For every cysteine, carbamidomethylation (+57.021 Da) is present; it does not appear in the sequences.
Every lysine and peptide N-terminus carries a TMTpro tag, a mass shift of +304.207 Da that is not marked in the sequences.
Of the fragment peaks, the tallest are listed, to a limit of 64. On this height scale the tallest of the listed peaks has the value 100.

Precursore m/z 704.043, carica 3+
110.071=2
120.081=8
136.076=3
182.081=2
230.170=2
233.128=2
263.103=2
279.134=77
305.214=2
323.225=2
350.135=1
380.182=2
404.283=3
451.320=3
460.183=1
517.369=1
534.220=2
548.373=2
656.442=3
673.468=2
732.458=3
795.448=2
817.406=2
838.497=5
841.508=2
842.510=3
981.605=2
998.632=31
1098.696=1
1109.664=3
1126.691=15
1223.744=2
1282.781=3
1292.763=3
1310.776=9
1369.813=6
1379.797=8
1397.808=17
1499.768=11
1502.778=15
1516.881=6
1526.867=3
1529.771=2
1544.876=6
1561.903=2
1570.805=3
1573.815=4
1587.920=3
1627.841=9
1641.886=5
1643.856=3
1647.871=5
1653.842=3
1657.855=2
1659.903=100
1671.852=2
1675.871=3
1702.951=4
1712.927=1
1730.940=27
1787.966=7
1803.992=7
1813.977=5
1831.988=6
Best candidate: VIRPLDQPSSFDATPY
Confidence: confident
Chemical formula: C90[13C]7H149N21[15N]2O29
Share of listed intensity explained: 79%
Bonds covered: 13 of 15
Protein: Cullin-associated NEDD8-dissociated protein 1 (Cand1, P97536)
Location: 549-564
Organism: Rattus norvegicus
Neutral mass: 2109.107 Da
Residues the ladder does not order: P4-D6
Labelled peaks: b12 at 1659.903 | y2 at 279.134 | b6 at 998.632 | b13 at 1730.940 | b10 at 1397.808 | b7 at 1126.691 | b9 at 1310.776 | b10-H2O at 1379.797 | imm(F) at 120.081 | a14 at 1803.992 | a10 at 1369.813 | b14 at 1831.988 | a11 at 1516.881 | b11 at 1544.876 | b14-H2O at 1813.977 | b12-H2O at 1641.886 | a13 at 1702.951 | b7-NH3 at 1109.664 | b1 at 404.283 | a9 at 1282.781 | b3-NH3 at 656.442 | b11-H2O at 1526.867 | imm(Y) at 136.076 | b9-H2O at 1292.763 | cleaved tag at 305.214 | internal-PSSFD at 534.220 | y1 at 182.081 | b3 at 673.468 | b8 at 1223.744 | y3 at 380.182 | b6-NH3 at 981.605 | internal-FD at 263.103 | b13-H2O at 1712.927 | internal-SFD at 350.135 | b2 at 517.369 | a7 at 1098.696

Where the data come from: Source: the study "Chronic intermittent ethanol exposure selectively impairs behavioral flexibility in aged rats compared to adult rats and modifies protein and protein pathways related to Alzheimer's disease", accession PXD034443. Organism of origin: Rattus norvegicus. Experimental condition: material: hippocampus; time: aged (70 weeks old at start); tmt mix: ethanol gavage and water gavage rats; fraction: 3. The sample was digested using trypsin. Note that the instrument was Q Exactive HF.